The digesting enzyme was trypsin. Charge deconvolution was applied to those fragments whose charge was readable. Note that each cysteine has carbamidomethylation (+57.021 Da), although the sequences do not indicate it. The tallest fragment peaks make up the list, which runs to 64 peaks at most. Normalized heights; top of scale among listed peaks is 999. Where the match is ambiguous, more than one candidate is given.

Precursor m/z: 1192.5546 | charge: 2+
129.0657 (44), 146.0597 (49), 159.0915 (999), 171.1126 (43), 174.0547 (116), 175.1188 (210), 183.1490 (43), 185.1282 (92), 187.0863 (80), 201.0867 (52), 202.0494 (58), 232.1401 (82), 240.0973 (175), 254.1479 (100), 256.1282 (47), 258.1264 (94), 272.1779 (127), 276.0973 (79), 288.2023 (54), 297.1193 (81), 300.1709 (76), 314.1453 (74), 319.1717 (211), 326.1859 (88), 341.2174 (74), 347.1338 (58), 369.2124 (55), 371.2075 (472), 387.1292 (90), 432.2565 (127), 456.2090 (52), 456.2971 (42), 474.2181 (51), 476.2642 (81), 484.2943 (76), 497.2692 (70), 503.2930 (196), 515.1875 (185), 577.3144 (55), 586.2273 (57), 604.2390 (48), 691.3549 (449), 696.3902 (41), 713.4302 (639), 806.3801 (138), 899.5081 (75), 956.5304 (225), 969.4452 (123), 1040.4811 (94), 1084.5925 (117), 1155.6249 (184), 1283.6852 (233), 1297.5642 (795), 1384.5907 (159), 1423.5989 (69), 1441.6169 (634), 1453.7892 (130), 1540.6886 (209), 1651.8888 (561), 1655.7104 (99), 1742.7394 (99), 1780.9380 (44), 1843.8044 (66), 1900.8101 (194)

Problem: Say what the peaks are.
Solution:
| m/z | ion |
|---|---|
| 175.1188 | y1 +R |
| 288.2023 | y2 +L |
| 476.2642 | y4 +GM |
| 577.3144 | y5 +T |
| 691.3549 | y6 +N |
| 806.3801 | y7 +D |
| 969.4452 | y8 +Y |
| 1040.4811 | y9 +A |
| 1297.5642 | y11 +PC |
| 1384.5907 | y12 +S |
| 1441.6169 | y13 +G |
| 1540.6886 | y14 +V |
| 1655.7104 | y15 +D |
| 1742.7394 | y16 +S |
| 1843.8044 | y17 +T |
| 1900.8101 | y18 +G |
| 185.1282 | b2 +LA |
| 371.2075 | b3 +W |
| 484.2943 | b4 +L |
| 1423.5989 | y13-H2O |
| 456.2971 | a4 |
| 171.1126 | internal-LG |
| 272.1779 | internal-WL-CO |
| 300.1709 | internal-WL |
| 159.0915 | imm W |

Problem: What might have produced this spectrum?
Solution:
* LAWLGTSDVGSPCAYDNTGMLR [99%]

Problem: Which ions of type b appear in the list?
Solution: b2, b3 and b4.